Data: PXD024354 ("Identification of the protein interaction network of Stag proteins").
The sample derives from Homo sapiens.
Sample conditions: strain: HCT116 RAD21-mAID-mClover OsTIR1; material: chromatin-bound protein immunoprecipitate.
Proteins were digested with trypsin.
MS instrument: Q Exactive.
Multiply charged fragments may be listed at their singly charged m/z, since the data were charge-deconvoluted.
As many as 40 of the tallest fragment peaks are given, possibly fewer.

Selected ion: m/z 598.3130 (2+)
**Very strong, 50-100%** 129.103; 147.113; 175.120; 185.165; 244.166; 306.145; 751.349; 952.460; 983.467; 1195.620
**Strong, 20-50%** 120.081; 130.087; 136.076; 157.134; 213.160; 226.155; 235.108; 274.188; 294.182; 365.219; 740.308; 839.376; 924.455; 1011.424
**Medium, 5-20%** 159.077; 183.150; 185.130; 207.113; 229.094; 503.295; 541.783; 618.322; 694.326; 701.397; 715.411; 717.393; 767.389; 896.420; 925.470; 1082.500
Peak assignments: 147.113 [y1 +K], 244.166 [y2 +P], 767.389 [y7], 983.467 [y9 +SE], 213.160 [b2 +LV], 740.308 [b7], 839.376 [b8 +V], 952.460 [b9 +L], 129.103 [y1-H2O], 130.087 [y1-NH3], 226.155 [y2-H2O], 185.165 [a2], 1195.620 [precursor]
ID: LVSESSDVLPK and a sodium ion in place of a proton (+21.982 Da), position not fixed by the fragments
Estimated probability: 90%
Protein match: Keratin, type II cytoskeletal 8 (KRT8, P05787) | Protein positions: 473-483 | Precursor neutral mass: 1194.611 Da